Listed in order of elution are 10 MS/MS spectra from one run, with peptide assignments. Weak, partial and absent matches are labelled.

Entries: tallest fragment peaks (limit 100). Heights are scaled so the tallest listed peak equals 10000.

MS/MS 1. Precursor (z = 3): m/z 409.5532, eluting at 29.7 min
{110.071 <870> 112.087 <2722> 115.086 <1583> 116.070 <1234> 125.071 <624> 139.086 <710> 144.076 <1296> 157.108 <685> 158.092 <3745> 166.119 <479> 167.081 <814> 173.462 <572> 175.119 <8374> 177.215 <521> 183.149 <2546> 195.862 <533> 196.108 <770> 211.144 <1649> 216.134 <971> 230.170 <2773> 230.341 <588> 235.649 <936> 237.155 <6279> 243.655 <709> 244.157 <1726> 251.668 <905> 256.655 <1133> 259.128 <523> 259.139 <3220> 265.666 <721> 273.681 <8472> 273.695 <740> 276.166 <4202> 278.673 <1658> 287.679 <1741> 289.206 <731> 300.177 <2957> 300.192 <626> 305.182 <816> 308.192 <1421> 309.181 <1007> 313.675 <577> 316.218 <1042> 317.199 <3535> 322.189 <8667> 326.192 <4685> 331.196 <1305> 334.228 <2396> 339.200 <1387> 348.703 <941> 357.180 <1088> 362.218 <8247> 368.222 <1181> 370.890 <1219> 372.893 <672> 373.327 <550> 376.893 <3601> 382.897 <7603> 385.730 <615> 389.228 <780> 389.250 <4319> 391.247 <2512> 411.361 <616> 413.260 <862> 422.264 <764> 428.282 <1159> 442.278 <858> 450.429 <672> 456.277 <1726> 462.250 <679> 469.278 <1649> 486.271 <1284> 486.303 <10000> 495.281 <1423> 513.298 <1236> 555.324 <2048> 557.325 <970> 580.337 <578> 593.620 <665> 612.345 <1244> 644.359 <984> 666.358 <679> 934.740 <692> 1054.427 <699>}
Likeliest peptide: (tmt)-SRTS(ph)PITR, probability 0.98
Calculated monoisotopic mass: 1225.6383 Da
Annotated peaks: imm(R-NH3) 112.087 | y1-H2O 157.108 | y1-NH3 158.092 | y1 175.119 | internal PI-CO 183.149 | internal PI 211.144 | intact tag 230.170 | b2^2 237.155 | y4^2 243.655 | y2-NH3 259.139 | y2 276.166 | b3-H2O^2 278.673 | b3^2 287.679 | a1 289.206 | b1 317.199 | b4-H3PO4^2 322.189 | precursor-H3PO4^3 376.893 | y3 389.250 | b2-NH3 456.277 | y4-NH3 469.278 | y4 486.303 | y5-H3PO4 555.324 | b3-NH3 557.325

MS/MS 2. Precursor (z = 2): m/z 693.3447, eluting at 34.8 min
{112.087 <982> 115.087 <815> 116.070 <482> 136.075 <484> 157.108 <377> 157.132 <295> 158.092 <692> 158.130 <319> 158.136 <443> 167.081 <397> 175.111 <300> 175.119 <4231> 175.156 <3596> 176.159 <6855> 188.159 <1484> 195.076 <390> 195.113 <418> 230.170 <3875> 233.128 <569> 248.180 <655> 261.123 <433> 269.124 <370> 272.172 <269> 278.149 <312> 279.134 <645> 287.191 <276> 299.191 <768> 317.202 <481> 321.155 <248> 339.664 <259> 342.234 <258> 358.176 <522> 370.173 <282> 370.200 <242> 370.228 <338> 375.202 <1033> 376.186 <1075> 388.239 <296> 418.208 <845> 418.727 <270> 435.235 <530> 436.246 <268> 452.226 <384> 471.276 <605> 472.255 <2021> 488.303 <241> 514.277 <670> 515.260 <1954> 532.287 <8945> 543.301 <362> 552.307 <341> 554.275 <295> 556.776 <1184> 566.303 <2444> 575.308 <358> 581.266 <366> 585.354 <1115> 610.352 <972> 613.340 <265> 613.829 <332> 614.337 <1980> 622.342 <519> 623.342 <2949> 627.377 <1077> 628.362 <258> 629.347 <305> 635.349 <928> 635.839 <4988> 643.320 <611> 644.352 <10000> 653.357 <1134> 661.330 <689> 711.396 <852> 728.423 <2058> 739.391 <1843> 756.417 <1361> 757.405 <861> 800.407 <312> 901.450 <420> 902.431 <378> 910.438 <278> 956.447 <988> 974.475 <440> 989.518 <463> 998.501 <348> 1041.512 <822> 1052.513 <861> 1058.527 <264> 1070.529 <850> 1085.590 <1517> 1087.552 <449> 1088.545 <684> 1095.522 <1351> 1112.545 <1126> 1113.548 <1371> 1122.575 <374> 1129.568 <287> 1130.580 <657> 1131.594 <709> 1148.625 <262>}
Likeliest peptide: (tmt)-S(ph)ATREPPYR, probability 0.50; else (tmt)-SAT(ph)REPPYR, probability 0.50
These differ only in where the modification sits.
Annotated peaks, assuming the first: imm(R-NH3) 112.087 | imm(Y) 136.075 | y1-H2O 157.108 | y1-NH3 158.092 | y1 175.119 | intact tag 230.170 | y2-NH3 321.155 | internal PPY 358.176 | b2-H3PO4 370.228 | y3-NH3 418.208 | y3 435.235 | b3-H3PO4 471.276 | y4-H2O 514.277 | y4-NH3 515.260 | y4 532.287 | b4-H3PO4 627.377 | y5-H2O 643.320 | precursor-H3PO4^2 644.352 | y5 661.330 | b5-H3PO4 756.417 | y6-NH3 800.407 | y7-NH3 901.450 | y8 989.518

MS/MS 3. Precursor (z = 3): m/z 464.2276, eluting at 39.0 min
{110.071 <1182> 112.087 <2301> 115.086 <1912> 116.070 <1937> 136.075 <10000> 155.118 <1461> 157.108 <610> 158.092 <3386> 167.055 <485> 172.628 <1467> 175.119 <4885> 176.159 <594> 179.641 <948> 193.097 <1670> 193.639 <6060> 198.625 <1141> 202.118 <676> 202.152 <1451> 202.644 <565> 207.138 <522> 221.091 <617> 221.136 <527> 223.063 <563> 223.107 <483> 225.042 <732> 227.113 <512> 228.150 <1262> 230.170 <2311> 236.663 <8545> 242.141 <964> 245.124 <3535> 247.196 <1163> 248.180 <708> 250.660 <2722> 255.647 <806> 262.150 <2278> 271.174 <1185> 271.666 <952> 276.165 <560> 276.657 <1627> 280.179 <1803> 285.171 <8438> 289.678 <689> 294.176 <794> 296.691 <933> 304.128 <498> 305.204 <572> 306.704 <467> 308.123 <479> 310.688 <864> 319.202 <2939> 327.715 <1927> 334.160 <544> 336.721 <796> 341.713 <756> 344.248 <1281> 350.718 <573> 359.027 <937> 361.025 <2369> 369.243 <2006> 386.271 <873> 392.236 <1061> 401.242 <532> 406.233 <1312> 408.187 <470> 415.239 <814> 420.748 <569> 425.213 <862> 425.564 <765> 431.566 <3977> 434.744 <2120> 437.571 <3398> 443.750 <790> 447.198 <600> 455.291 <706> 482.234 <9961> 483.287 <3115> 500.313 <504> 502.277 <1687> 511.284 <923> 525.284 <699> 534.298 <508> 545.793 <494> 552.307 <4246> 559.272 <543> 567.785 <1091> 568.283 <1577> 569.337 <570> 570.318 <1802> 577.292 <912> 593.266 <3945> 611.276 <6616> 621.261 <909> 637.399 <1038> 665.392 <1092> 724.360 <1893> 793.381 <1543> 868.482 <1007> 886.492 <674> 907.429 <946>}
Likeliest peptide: (tmt)-RNS(ph)LEGYSR, probability 0.99
Calculated monoisotopic mass: 1389.6605 Da
Annotated peaks: imm(R-NH3) 112.087 | imm(Y) 136.075 | y1-H2O 157.108 | y1-NH3 158.092 | y1 175.119 | internal GY-CO 193.097 | b1^2 193.639 | internal GY 221.091 | intact tag 230.170 | y2-NH3 245.124 | b2^2 250.660 | y2 262.150 | b3-H3PO4^2 285.171 | internal GYS 308.123 | b3^2 334.160 | b4-H3PO4^2 341.713 | b1 386.271 | b5-H3PO4^2 406.233 | y3-NH3 408.187 | y3 425.213 | precursor-H3PO4^3 431.566 | b6-H3PO4^2 434.744 | y4 482.234 | b2-NH3 483.287 | b2 500.313 | b3-H3PO4 569.337 | y5-H2O 593.266 | y5 611.276 | y6 724.360 | y7-H3PO4 793.381 | b6-H3PO4 868.482 | y8-H3PO4 907.429

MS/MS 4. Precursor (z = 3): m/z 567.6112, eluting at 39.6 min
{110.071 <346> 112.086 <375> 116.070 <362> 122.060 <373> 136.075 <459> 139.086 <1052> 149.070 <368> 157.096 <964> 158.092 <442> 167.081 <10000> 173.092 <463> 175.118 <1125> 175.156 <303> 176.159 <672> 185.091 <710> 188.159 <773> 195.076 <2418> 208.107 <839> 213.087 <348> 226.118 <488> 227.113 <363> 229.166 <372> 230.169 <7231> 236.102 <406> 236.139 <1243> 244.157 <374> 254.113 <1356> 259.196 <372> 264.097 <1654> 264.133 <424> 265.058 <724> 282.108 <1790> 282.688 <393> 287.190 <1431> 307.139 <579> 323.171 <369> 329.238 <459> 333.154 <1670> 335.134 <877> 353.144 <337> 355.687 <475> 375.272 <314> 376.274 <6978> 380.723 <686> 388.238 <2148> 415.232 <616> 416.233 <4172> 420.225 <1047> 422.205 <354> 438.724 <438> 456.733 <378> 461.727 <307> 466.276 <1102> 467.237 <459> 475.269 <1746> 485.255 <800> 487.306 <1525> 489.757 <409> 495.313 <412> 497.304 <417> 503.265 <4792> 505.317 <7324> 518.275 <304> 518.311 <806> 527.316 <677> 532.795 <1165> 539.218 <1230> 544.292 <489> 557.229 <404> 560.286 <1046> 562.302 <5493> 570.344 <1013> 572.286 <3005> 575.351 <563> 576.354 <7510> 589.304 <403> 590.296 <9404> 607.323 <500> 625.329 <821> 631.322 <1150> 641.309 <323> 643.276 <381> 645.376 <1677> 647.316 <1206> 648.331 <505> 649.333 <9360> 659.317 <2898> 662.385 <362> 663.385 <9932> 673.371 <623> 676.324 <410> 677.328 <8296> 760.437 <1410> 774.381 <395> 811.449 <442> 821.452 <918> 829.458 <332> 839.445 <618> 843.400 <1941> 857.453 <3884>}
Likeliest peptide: (tmt)-GESSSPS(ph)PSAEK(tmt), probability 0.99
Calculated monoisotopic mass: 1699.8072 Da
Annotated peaks: internal SP-CO 157.096 | internal SP-H2O 167.081 | internal SP 185.091 | intact tag 230.169 | y2-H2O^2 244.157 | a1 259.196 | internal PS(ph) 265.058 | b1 287.190 | y1 376.274 | y5^2 380.723 | a2 388.238 | y6-H3PO4^2 415.232 | b2 416.233 | a3 475.269 | b3-H2O 485.255 | y2-H2O 487.306 | b3 503.265 | y2 505.317 | a4 562.302 | b4-H2O 572.286 | y3 576.354 | b4 590.296 | y4-H2O 645.376 | a5 649.333 | b5-H2O 659.317 | y4 663.385 | b5 677.328 | y5 760.437 | b6 774.381 | y6-H3PO4 829.458 | b7-H3PO4 843.400

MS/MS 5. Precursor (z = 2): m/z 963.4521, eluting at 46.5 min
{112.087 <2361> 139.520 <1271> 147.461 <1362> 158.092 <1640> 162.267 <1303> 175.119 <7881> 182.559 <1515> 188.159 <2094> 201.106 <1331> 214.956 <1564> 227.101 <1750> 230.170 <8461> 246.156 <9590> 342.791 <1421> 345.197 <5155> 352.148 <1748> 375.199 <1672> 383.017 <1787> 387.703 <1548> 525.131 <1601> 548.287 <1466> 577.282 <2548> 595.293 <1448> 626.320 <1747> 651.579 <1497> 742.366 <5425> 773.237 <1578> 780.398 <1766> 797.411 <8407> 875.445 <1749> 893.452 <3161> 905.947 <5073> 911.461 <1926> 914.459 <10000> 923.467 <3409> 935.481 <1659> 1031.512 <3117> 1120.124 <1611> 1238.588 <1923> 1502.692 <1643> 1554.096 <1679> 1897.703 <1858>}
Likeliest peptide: (tmt)-DYSPS(ph)RNPPEVEAR, probability 0.55; else (tmt)-DYS(ph)PSRNPPEVEAR, probability 0.40
These differ only in where the modification sits.
Annotated peaks, assuming the first: imm(R-NH3) 112.087 | y1-NH3 158.092 | y1 175.119 | internal PE 227.101 | intact tag 230.170 | y2 246.156 | b1 345.197 | y3 375.199 | b3-H2O 577.282 | b3 595.293 | y13-H3PO4^2 742.366 | y7 797.411 | y8-H2O 893.452 | y8 911.461 | precursor-H3PO4^2 914.459 | b7-H3PO4 1031.512

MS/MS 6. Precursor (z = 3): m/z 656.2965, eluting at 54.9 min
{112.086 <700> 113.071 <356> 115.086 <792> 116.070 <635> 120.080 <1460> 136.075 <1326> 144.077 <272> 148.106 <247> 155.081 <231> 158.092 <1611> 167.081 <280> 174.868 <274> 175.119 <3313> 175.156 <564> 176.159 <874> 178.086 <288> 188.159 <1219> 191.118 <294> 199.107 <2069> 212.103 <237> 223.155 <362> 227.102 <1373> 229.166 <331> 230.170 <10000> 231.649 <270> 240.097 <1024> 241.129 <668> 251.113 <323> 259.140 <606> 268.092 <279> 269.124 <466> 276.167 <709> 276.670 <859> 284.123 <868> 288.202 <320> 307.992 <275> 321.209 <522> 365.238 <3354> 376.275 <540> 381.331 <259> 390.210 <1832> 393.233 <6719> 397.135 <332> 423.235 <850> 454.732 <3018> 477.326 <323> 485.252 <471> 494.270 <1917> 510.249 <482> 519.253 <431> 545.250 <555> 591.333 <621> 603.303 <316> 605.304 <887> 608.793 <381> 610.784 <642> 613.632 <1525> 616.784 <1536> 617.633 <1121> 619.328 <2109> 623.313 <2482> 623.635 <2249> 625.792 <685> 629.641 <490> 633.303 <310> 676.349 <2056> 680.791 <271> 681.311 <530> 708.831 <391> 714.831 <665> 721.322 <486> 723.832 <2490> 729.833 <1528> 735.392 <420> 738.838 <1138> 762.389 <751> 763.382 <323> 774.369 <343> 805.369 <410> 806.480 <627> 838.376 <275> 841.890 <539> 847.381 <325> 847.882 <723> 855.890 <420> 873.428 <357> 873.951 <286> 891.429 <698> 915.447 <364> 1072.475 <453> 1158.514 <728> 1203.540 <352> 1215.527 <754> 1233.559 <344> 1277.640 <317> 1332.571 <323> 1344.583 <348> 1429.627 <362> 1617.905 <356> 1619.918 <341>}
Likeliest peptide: (tmt)-YPEGSS(ph)EEREAFTR, probability 0.90; else (tmt)-YPEGS(ph)SEEREAFTR, probability 0.05
These differ only in where the modification sits.
Calculated monoisotopic mass: 1965.8672 Da
Annotated peaks, assuming the first: imm(R-NH3) 112.086 | imm(F) 120.080 | imm(Y) 136.075 | y1-NH3 158.092 | y1 175.119 | internal PE-CO 199.107 | internal PE 227.102 | intact tag 230.170 | y2-NH3 259.140 | y2 276.167 | internal PEG 284.123 | a1 365.238 | y6^2 390.210 | b1 393.233 | y3 423.235 | y7^2 454.732 | y4 494.270 | y8-H2O^2 510.249 | y8^2 519.253 | a3 591.333 | y5-H2O 605.304 | b3 619.328 | y5 623.313 | precursor-H3PO4^3 623.635 | y11-H3PO4^2 625.792 | b4 676.349 | b11-H3PO4^2 723.832 | y13-H3PO4^2 738.838 | y6-NH3 762.389 | b5 763.382 | y7-NH3 891.429

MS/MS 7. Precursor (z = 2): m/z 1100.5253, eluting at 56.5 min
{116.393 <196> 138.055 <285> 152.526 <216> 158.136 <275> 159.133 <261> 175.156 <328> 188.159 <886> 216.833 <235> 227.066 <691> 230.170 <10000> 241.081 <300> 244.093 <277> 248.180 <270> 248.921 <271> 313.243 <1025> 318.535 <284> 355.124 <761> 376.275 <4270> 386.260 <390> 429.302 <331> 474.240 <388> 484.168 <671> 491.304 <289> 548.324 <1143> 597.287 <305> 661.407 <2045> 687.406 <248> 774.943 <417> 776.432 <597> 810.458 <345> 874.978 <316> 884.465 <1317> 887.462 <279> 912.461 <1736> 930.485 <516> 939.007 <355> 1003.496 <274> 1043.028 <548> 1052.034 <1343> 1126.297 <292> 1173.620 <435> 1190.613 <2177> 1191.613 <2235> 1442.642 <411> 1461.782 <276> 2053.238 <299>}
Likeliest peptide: (ac)-S(ph)DQEAK(tmt)PSTEDLGDK(tmt), probability 0.99
Calculated monoisotopic mass: 2199.0350 Da
Annotated peaks: b2-H3PO4 227.066 | intact tag 230.170 | b3-H3PO4 355.124 | y1 376.275 | b4-H3PO4 484.168 | y2 491.304 | y3 548.324 | y4 661.407 | y5 776.432 | y6-H2O 887.462 | b6-H3PO4 912.461 | y9 1190.613 | y9 M+1 1191.613

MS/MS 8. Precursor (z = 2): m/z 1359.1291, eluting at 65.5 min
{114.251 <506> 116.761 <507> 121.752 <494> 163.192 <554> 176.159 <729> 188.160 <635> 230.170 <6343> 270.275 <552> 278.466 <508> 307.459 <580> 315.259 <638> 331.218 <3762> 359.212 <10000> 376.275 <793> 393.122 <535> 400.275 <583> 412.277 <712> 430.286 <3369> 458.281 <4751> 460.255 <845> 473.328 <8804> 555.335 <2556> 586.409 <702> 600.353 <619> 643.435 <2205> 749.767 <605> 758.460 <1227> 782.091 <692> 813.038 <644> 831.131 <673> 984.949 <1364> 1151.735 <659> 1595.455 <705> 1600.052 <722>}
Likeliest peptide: (tmt)-EVPPPPAEES(ph)EEEDDDGLPK(tmt), probability 0.90
Calculated monoisotopic mass: 2716.2410 Da
Annotated peaks: intact tag 230.170 | a1 331.218 | b1 359.212 | y1 376.275 | a2 430.286 | b2 458.281 | internal PPPPA 460.255 | y2 473.328 | b3 555.335 | y3 586.409 | y4 643.435 | y5 758.460

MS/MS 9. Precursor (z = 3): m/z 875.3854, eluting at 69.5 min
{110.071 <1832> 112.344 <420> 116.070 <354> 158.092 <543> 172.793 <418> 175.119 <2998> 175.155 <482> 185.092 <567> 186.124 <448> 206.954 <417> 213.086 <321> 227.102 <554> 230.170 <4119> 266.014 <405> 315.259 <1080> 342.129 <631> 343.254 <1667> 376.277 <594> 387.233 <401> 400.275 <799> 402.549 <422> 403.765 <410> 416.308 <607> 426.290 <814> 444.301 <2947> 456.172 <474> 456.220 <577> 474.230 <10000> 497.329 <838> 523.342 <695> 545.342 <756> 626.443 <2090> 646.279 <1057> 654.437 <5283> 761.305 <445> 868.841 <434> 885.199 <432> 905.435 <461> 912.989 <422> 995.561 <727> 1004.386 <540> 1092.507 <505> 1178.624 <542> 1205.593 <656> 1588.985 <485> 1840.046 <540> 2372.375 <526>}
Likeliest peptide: (tmt)-LTPLPEDNS(ph)MNVDQDGDPSDR, probability 0.99
Calculated monoisotopic mass: 2623.1312 Da
Annotated peaks: y1-NH3 158.092 | y1 175.119 | internal PS 185.092 | internal DP 213.086 | internal PE 227.102 | intact tag 230.170 | a1 315.259 | internal PED 342.129 | b1 343.254 | a2 416.308 | b2-H2O 426.290 | b2 444.301 | internal PEDN 456.172 | y4-H2O 456.220 | y4 474.230 | b3-H2O 523.342 | a4 626.443 | y6 646.279 | b4 654.437 | y7 761.305 | b7 995.561 | y9 1004.386 | b9-H3PO4 1178.624

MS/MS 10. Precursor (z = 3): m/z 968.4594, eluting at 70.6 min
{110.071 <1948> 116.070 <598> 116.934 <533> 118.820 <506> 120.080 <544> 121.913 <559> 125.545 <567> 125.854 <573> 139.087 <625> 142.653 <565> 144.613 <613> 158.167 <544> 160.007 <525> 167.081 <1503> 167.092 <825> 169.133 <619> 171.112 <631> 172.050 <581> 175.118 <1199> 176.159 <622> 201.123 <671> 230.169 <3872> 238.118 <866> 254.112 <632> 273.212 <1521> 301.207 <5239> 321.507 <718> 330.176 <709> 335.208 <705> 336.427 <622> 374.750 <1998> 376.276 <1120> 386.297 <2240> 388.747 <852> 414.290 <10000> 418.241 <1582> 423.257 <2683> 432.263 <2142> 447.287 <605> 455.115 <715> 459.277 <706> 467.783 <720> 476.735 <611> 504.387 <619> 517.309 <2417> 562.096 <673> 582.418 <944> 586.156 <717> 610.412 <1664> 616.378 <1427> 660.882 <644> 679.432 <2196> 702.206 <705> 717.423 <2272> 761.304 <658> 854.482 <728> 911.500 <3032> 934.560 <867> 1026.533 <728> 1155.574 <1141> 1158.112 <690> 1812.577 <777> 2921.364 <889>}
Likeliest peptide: (tmt)-AIPVS(ph)PSAVEEDEDEDGHTVVATAR, probability 0.95
Calculated monoisotopic mass: 2902.3436 Da
Annotated peaks: imm(H) 110.071 | internal AV 171.112 | y1 175.118 | internal TV 201.123 | intact tag 230.169 | a1 273.212 | b1 301.207 | y3-NH3 330.176 | a2 386.297 | b2 414.290 | y4 418.241 | y5 517.309 | a4 582.418 | b4 610.412 | y6 616.378 | b5-H3PO4 679.432 | y7 717.423 | y8 854.482 | y9 911.500 | b8-H3PO4 934.560 | y10 1026.533 | y11 1155.574

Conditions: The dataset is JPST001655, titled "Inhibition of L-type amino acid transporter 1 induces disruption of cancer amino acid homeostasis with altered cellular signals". The sample under study is from Homo sapiens. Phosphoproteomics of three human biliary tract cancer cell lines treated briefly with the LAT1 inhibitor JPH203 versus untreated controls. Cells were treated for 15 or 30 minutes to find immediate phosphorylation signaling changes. Conditions of this sample: material: biliary tract cancer cells; strain: KKU-100; time: 30 min; extract: Fe(III)-IMAC phosphopeptide enrichment. Protease: trypsin. Note that the instrument was Q Exactive.